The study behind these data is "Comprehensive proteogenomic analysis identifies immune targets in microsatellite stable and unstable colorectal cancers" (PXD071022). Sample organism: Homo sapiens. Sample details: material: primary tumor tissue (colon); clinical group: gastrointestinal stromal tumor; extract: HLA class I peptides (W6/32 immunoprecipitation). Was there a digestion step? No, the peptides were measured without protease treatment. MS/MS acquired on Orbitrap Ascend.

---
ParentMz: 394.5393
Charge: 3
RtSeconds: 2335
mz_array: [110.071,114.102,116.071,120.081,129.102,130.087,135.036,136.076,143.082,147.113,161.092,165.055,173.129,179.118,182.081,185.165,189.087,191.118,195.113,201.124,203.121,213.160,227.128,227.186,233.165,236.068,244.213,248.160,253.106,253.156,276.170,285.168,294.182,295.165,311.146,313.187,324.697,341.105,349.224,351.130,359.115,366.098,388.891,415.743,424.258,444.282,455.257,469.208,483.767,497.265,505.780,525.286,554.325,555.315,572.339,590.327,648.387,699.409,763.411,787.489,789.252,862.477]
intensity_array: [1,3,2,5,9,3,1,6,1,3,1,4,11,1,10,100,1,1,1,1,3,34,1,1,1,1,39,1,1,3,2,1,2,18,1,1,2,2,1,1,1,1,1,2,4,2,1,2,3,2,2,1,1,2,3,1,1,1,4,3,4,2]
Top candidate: STMVDVRVM(+15.99)K, probability 90%
PTMs: oxidation on M9
Molecular formula: C48H88N14O16S2
Precursor mass error: +1.4 ppm
Matched intensity: 9%
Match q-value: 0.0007
From protein: Transcriptional regulator ATRX (ATRX, P46100)
Position in protein: 1792-1801
Taxon: Homo sapiens
Observed mass: 1180.596 Da
Order not fixed by the main ion series: S1-T2, V6-M9
Ions assigned: y1-H2O at 129.102, y1-NH3 at 130.087, y1 at 147.113, a2 at 161.092, b2 at 189.087, y5^2 at 324.697, y8^2 at 497.265, y5 at 648.387, y6 at 763.411, y7 at 862.477